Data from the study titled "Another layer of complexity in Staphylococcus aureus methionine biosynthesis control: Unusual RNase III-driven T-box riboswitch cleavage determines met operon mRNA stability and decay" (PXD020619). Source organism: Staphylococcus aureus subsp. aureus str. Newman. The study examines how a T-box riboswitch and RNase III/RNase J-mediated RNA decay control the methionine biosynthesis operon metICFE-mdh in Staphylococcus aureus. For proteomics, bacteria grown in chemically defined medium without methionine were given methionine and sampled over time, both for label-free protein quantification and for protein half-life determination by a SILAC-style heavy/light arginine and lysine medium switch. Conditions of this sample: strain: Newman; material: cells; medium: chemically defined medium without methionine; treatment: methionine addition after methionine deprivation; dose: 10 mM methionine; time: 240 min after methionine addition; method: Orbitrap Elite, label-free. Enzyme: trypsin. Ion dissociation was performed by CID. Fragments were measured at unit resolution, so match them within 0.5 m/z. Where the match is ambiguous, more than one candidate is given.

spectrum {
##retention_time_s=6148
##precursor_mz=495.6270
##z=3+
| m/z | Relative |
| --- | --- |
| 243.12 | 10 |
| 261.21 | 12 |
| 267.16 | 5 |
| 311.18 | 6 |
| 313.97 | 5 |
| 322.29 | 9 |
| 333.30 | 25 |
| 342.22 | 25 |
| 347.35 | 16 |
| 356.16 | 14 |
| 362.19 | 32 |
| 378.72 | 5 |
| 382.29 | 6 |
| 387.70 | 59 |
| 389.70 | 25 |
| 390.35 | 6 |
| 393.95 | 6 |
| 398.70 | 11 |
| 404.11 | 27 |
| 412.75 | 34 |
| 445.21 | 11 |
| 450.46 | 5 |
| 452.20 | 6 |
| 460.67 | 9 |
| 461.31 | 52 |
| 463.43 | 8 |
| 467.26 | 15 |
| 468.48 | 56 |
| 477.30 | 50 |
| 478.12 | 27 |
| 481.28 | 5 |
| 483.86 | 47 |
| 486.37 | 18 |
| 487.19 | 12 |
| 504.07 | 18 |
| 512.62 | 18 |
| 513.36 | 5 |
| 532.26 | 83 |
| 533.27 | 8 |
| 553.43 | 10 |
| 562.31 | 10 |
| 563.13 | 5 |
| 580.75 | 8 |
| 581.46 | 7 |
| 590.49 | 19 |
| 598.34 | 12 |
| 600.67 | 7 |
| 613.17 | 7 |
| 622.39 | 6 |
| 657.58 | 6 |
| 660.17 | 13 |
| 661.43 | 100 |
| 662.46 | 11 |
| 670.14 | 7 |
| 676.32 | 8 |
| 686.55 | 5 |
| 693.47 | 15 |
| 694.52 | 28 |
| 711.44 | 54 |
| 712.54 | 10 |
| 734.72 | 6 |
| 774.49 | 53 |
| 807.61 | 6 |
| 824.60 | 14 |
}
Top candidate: QLKDIILEAVTNK
Estimated probability: 99%
Modifications: none
Elemental formula: C66H117N17O21
Monoisotopic mass: 1483.8610 Da
From protein: asparaginase (ansA, A0A0H3KCT5)
Position in protein: 64-76
Ion assignments: 243.12 (y2-18 or b4(2+)), 261.21 (y2), 342.22 (a3), 347.35 (b6-18(2+)), 356.16 (b6(2+)), 362.19 (y3), 387.70 (y7(2+)), 412.75 (b7(2+)), 461.31 (y4), 467.26 (b4-18), 468.48 (b8-18(2+)), 477.30 (b8(2+)), 532.26 (y5), 533.27 (y5+i), 553.43 (b10-18(2+)), 562.31 (b10(2+)), 598.34 (b5), 622.39 (y11(2+)), 661.43 (y6), 662.46 (y6+i), 693.47 (b6-18), 711.44 (b6), 712.54 (b6+i), 774.49 (y7), 824.60 (b7)